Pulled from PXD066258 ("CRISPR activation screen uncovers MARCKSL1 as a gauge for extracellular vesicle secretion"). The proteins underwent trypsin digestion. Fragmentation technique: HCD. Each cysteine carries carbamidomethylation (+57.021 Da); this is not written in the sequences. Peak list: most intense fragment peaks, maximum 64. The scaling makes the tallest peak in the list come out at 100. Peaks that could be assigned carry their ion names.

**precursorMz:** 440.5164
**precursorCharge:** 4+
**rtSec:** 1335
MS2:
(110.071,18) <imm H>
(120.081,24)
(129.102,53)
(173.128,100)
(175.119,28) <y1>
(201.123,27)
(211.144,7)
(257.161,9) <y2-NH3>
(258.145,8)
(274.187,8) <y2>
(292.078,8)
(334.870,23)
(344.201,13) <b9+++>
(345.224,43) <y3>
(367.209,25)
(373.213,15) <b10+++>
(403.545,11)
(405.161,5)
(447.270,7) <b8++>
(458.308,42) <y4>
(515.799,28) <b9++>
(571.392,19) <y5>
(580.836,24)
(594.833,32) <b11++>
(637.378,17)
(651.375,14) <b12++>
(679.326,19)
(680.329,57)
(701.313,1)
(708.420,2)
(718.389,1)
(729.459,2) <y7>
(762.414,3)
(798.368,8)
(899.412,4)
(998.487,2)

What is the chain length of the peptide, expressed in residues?
16 residues in total.

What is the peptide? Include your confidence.
1) LRAEAVRPHSALLAVR, almost certain, 99%

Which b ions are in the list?
b8, b9, b10, b11 and b12.

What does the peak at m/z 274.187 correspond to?
Peak at m/z 274.187, assigned y2: the last 2 residues (VR), charge 1+.

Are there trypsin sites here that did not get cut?
1; cleavage was missed after R2.

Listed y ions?
y1, y2, y3, y4, y5 and y7.